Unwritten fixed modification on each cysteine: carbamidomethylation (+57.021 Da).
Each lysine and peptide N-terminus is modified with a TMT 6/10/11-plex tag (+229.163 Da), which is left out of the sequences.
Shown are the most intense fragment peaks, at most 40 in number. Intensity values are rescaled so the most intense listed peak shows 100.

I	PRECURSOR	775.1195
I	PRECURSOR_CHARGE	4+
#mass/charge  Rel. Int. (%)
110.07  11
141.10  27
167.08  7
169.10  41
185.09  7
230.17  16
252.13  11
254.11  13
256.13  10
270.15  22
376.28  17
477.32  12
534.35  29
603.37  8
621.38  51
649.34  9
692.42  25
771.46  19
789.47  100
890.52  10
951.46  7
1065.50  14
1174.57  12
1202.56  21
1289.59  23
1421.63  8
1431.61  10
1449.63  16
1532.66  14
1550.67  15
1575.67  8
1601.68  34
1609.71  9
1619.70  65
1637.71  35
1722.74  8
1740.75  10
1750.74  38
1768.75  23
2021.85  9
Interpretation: SSSSASQSNHSCTSMPSSPATPASGTK (0.99)
Modifications: only the fixed ones | Molecular formula: C118[13C]8H207N35[15N]2O49S2 | Intensity explained: 92% | Cleavages seen: 16 of 26 | Order not shown by the fragments: S1-A5, S6-S8, P16-A20
Matched peaks: 110.07 is imm H, 141.10 is int(PA-CO), 167.08 is int(PS-H2O), 169.10 is int(PA), 185.09 is int(PS), 230.17 is intact tag, 252.13 is int(PAT-H2O), 256.13 is int(SPA), 270.15 is int(PAT), 376.28 is y1, 477.32 is y2, 534.35 is y3, 603.37 is y4-H2O, 621.38 is y4, 649.34 is b5, 692.42 is y5, 771.46 is y6-H2O, 789.47 is y6, 890.52 is y7, 951.46 is b8, 1065.50 is b9, 1174.57 is a10, 1202.56 is b10, 1289.59 is b11, 1421.63 is a12, 1431.61 is b12-H2O, 1449.63 is b12, 1532.66 is b13-H2O, 1550.67 is b13, 1609.71 is a14, 1619.70 is b14-H2O, 1637.71 is b14, 1740.75 is a15, 1750.74 is b15-H2O, 1768.75 is b15, 2021.85 is b18-H2O

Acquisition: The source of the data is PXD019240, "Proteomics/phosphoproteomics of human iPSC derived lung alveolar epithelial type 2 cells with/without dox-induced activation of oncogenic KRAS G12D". The sample originates from Homo sapiens. Sample details: strain: iPSC line with NKX2-1 GFP and SFTPC tdTomato reporters; material: iPSC-derived alveolar epithelial type 2 cells; genotype: doxycycline-inducible KRAS G12D in AAVS1; extract: whole proteome; tmt mix: doxycycline vs vehicle. Protease for the digest: trypsin. Which instrument? Q Exactive HF-X. These are deconvoluted peaks, so an ion of higher charge, the precursor included, can appear at its 1+ m/z.